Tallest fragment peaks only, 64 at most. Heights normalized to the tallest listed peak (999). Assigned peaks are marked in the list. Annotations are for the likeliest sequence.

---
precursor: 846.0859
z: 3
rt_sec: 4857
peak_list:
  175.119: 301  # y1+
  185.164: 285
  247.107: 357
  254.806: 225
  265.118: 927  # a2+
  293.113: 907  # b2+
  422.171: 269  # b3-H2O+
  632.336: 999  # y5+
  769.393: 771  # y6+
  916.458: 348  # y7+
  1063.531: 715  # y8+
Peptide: EYFLQHVNQNTVFFHSLQER (0.90)
Mods: none
Formula: C116H166N32O33
Mass error: +2.5 ppm
Backbone bonds with an ion: 6 of 19
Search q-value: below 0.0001
Precursor neutral mass: 2535.236 Da
Stretches of unproven order: E1-Y2, F3-V12, S16-E19

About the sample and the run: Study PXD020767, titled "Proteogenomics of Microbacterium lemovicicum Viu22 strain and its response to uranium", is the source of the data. Organism(s): Microbacterium sp. LEw-1055. Sample details: strain: Viu22. The protease here was trypsin. These spectra were measured on Q Exactive HF.